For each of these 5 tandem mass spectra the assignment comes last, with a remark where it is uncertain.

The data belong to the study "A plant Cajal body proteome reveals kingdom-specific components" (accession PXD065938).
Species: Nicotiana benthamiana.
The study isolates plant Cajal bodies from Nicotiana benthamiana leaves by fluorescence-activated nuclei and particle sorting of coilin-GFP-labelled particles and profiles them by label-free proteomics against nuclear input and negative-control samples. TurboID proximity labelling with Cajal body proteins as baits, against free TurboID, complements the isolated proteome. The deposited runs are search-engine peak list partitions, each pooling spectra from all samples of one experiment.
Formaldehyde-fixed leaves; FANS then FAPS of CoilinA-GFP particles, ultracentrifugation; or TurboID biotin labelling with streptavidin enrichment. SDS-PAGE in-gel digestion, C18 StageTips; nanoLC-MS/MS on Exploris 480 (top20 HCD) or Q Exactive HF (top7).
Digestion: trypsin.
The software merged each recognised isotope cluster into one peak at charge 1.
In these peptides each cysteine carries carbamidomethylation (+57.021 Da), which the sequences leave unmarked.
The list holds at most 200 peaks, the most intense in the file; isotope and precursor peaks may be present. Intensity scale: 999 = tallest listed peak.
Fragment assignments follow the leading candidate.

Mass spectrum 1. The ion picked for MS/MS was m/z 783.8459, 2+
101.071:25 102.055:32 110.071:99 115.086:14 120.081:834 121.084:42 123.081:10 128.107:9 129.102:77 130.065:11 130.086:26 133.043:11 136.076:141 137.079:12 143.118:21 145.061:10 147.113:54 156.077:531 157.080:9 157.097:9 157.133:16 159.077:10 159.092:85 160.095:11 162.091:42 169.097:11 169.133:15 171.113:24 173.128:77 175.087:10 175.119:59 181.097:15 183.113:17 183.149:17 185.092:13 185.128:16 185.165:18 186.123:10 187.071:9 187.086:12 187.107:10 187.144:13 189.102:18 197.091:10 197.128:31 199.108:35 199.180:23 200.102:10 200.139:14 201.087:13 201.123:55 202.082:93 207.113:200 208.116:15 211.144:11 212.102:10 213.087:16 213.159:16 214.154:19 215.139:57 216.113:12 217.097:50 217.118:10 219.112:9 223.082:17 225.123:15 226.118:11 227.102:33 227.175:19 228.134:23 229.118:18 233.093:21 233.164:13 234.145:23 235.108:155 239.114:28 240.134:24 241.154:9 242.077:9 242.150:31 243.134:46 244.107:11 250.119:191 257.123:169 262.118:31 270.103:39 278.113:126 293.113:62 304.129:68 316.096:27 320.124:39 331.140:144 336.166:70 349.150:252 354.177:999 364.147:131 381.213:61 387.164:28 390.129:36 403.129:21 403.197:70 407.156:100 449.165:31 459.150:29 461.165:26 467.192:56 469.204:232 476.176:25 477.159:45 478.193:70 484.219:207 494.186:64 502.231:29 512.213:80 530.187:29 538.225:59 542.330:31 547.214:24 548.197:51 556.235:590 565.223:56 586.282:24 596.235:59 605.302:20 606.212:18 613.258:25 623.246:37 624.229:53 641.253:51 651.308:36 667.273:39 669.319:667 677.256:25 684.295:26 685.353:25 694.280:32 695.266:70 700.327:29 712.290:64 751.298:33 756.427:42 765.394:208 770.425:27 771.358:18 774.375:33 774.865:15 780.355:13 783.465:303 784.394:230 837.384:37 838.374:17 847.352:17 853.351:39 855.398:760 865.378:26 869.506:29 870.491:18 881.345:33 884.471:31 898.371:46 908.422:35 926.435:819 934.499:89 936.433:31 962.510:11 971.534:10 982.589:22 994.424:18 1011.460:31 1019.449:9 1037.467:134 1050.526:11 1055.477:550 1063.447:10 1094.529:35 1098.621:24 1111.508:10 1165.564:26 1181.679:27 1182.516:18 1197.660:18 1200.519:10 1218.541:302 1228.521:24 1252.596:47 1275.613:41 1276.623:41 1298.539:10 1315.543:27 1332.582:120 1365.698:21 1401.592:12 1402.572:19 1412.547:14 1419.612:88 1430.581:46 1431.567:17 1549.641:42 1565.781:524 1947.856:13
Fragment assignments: no assignments
What it could be: no confident match

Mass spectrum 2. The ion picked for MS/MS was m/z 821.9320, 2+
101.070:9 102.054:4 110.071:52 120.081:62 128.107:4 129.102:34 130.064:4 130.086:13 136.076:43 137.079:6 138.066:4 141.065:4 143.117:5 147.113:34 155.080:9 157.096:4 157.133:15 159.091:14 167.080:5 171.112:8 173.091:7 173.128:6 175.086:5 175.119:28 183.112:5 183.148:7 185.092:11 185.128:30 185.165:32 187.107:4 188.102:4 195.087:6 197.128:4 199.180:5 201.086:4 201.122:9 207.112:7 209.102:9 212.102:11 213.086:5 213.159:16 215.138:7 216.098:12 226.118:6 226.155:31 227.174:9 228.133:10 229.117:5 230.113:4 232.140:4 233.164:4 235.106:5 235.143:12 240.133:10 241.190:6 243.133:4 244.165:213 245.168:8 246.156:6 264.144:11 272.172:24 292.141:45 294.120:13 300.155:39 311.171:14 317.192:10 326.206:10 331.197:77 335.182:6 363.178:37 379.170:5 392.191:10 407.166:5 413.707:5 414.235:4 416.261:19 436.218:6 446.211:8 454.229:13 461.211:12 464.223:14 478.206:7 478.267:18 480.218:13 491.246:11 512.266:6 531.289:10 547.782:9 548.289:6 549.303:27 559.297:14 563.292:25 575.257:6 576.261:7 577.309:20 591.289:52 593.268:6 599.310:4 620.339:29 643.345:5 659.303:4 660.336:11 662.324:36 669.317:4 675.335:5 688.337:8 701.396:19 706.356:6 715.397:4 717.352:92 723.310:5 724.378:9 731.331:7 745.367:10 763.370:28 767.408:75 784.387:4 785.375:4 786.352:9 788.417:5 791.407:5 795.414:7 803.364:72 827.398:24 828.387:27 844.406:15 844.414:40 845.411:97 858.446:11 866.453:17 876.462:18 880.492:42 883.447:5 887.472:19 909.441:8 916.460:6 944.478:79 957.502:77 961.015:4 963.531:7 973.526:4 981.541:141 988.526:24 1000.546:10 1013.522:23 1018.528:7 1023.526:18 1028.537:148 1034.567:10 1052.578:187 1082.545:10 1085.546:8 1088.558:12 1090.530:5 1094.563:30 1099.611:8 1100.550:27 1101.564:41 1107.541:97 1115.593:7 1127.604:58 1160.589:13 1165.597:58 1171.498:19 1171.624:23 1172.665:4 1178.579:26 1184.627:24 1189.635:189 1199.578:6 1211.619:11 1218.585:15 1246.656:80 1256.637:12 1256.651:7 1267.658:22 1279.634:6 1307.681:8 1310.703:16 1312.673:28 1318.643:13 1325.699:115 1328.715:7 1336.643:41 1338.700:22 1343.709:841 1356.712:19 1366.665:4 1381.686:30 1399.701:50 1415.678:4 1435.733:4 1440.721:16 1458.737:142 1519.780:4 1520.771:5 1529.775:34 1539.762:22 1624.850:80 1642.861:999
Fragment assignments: 147.11 = y1 +K, 244.17 = y2 +P, 1343.71 = y13, 1458.74 = y14 +D, 1529.78 = y15 +A, 185.13 = b2 +LA, 300.16 = b3 +D, 1028.54 = b11, 1399.70 = b14 +SFH, 129.10 = y1-H2O, 130.09 = y1-NH3, 226.16 = y2-H2O, 1325.70 = y13-H2O, 1440.72 = y14-H2O, 1381.69 = b14-H2O, 157.13 = a2, 1000.55 = a11, 1642.86 = precursor, 216.10 = internal-TGG, 228.13 = internal-GGI, 110.07 = Imm-H, 120.08 = Imm-F, 245.17 = y2 isotope
What it could be:
1) LADTGGIPFVGSFHPK (0.45)

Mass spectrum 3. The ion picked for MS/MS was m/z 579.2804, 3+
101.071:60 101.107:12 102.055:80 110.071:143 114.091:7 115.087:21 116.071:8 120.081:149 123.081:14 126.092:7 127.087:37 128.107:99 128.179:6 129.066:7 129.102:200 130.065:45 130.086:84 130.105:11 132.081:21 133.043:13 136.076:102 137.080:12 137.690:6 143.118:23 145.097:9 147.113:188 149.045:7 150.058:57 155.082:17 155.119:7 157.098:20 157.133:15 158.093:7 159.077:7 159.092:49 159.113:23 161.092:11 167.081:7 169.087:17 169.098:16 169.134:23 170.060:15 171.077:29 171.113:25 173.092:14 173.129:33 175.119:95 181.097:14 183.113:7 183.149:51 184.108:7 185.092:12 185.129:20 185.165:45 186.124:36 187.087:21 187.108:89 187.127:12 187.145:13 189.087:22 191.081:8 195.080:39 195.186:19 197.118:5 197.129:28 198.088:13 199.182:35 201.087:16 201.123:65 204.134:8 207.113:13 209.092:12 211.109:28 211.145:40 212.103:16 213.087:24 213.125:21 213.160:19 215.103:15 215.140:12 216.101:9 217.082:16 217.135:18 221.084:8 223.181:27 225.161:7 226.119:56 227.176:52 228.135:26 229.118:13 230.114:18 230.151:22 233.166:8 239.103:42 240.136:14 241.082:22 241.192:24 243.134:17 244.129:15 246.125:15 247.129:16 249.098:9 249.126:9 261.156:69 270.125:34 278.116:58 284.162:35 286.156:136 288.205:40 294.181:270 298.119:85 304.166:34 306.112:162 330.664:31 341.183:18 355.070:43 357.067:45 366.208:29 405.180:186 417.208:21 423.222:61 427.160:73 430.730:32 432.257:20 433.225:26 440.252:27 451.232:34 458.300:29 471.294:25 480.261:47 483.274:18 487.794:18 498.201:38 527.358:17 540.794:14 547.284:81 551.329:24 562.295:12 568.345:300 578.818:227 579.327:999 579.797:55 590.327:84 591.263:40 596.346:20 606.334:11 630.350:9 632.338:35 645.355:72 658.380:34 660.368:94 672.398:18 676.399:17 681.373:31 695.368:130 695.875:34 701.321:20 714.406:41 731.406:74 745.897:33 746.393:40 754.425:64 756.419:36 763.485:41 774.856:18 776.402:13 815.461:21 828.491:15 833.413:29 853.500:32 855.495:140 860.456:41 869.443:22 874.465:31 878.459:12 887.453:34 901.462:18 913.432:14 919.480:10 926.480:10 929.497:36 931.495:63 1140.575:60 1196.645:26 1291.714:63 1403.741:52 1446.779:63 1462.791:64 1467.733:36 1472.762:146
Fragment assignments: no assignments
What it could be: none found

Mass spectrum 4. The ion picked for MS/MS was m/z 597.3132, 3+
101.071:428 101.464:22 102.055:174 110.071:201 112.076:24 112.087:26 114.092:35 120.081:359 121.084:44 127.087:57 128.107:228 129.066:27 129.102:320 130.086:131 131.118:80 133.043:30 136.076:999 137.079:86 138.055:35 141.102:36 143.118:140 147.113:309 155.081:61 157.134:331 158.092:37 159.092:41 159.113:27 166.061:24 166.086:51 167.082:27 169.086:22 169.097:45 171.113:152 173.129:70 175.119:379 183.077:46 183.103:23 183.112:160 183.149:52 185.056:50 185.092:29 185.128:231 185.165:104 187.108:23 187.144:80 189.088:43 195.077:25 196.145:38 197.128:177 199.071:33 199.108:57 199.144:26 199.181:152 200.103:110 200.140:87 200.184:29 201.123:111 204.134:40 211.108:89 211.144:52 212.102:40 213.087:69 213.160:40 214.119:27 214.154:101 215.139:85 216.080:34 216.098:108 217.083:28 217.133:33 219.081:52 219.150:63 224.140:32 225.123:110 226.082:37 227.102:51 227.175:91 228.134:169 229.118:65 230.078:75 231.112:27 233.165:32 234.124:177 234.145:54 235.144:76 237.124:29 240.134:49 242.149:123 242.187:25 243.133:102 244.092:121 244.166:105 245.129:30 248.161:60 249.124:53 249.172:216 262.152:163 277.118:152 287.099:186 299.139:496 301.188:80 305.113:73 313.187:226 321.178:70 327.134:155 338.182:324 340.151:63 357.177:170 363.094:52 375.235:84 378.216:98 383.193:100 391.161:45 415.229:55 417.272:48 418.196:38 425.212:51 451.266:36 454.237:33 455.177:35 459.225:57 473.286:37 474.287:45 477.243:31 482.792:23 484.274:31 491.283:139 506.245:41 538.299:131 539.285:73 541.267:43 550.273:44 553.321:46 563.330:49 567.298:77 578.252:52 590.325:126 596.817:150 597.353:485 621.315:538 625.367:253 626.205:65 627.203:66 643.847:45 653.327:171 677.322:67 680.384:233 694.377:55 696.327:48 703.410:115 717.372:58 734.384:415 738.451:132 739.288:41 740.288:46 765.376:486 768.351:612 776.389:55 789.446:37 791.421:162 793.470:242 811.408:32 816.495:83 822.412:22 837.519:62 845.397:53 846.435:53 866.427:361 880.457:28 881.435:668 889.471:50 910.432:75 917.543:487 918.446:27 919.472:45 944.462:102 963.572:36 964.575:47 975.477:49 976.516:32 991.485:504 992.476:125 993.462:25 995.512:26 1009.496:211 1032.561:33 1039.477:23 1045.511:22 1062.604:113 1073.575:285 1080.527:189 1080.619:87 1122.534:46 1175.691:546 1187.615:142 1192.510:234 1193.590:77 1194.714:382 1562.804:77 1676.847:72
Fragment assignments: 175.12 = y1 +R, 338.18 = y2 +Y, 734.38 = y6, 976.52 = y8 +NK, 1073.58 = y9 +P, 1187.62 = y10 +N, 643.85 = y11++ +V, 1562.80 = y13 +EF, 1676.85 = y14 +N, 228.13 = b2 +LN, 357.18 = b3 +E, 158.09 = y1-NH3, 211.11 = b2-NH3, 340.15 = b3-NH3, 200.14 = a2, 102.06 = Imm-E, 112.09 = Imm-R-NH3, 120.08 = Imm-F, 136.08 = Imm-Y, 121.08 = Imm-F isotope, 137.08 = Imm-Y isotope
What it could be:
1) LNEFVNPNKPIADYR (0.90)
Elemental formula: C81H124N22O24 | Calculated monoisotopic mass: 1788.9159 Da

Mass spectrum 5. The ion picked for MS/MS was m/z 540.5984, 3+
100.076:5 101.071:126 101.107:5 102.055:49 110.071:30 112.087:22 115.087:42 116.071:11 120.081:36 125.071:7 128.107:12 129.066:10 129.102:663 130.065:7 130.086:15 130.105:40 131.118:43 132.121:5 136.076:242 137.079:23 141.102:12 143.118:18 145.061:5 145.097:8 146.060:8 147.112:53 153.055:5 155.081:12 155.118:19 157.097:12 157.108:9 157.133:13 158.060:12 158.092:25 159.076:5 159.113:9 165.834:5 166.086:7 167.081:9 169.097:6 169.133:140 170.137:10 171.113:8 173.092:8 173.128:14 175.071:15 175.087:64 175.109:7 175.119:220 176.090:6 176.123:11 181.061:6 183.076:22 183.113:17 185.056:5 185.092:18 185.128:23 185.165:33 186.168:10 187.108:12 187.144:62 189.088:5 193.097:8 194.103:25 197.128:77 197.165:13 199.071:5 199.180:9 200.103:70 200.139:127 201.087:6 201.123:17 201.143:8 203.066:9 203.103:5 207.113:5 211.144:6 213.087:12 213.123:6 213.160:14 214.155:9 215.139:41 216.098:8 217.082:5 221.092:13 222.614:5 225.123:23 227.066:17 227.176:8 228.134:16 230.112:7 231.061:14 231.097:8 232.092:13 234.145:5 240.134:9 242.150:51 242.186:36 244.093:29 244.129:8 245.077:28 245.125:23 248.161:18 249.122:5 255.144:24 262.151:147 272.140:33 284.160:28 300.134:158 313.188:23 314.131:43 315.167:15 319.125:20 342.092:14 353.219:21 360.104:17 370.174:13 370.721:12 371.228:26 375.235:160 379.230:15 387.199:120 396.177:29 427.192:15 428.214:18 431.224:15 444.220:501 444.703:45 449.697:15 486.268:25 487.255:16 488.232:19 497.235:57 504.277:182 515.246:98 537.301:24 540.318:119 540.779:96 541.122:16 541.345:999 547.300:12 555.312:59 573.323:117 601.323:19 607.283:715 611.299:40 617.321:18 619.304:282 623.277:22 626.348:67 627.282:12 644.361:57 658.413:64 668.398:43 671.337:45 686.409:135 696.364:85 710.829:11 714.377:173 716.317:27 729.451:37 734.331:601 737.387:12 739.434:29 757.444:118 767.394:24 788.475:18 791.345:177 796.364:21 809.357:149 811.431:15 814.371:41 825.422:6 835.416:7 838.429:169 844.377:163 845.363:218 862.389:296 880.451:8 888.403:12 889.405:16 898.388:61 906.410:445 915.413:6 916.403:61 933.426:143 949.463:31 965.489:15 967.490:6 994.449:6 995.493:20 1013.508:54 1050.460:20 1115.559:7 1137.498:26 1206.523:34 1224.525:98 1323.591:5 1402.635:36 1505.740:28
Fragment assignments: 175.12 = y1 +R, 262.15 = y2 +S, 375.24 = y3 +L, 504.28 = y4 +E, 215.14 = b2 +TL, 157.11 = y1-H2O, 158.09 = y1-NH3, 245.13 = y2-NH3, 486.27 = y4-H2O, 487.26 = y4-NH3, 244.13 = y4-NH3++, 444.22 = y7-H2O++, 197.13 = b2-H2O, 187.14 = a2, 101.07 = Imm-Q, 102.06 = Imm-E, 112.09 = Imm-R-NH3, 176.12 = y1 isotope
What it could be:
1) TLDQQEQLCELSR (0.25)
2) IQASSSMPFPSPQSR (0.25)
More than one sequence is compatible with the scan.